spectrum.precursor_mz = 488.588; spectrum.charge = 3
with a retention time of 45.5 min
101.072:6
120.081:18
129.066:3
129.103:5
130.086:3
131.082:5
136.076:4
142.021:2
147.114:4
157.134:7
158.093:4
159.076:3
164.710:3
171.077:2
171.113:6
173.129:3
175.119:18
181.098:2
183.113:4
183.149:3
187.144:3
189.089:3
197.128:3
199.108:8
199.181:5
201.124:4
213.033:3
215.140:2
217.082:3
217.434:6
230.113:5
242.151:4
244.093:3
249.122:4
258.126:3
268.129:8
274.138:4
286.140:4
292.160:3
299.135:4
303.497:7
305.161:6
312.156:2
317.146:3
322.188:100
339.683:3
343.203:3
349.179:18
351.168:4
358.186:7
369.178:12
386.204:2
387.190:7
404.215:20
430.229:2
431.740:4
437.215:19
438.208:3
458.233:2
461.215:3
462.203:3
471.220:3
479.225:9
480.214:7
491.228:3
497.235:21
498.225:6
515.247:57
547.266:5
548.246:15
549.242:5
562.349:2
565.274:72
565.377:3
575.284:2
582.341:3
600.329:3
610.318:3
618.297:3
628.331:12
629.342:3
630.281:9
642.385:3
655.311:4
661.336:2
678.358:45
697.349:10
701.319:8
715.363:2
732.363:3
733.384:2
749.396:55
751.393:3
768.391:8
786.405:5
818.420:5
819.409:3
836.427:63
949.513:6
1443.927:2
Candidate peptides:
  PTSTQISAIQDFR | confident
Mods: none; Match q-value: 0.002; Source protein: Adenylyl cyclase-associated protein (capt, Q9VPX6); Protein positions: 425-437; Species: Drosophila melanogaster; Order taken from the database: P1-T2
Annotation: 101.072 -> imm Q; 120.081 -> imm F; 131.082 -> int(SA-CO); 158.093 -> y1-NH3; 159.076 -> int(SA); 171.077 -> int(TS-H2O); 171.113 -> a2; 173.129 -> int(IS-CO); 175.119 -> y1; 181.098 -> b2-H2O; 183.113 -> int(IS-H2O); 189.089 -> int(TS); 199.108 -> b2; 201.124 -> int(IS); 230.113 -> int(TQ); 242.151 -> int(QI); 244.093 -> int(QD); 268.129 -> b3-H2O; 274.138 -> y4-H2O 2+; 286.140 -> b3; 299.135 -> int(STQ-H2O); 305.161 -> y2-NH3; 317.146 -> int(STQ); 322.188 -> y2; 339.683 -> y5 2+; 369.178 -> b4-H2O; 387.190 -> b4; 430.229 -> int(STQI); 437.215 -> y3; 497.235 -> b5-H2O; 498.225 -> b5-NH3; 515.247 -> b5; 547.266 -> y4-H2O; 548.246 -> y4-NH3; 565.274 -> y4; 610.318 -> b6-H2O; 628.331 -> b6; 661.336 -> y5-NH3; 678.358 -> y5; 697.349 -> b7-H2O; 715.363 -> b7; 732.363 -> y6-NH3; 749.396 -> y6; 768.391 -> b8-H2O; 786.405 -> b8; 818.420 -> y7-H2O; 819.409 -> y7-NH3; 836.427 -> y7; 949.513 -> y8

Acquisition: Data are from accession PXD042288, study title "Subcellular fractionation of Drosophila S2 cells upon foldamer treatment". The sample analysed here came from Drosophila melanogaster. Digestion of the proteins employed trypsin. Setup: Q Exactive HF, HCD.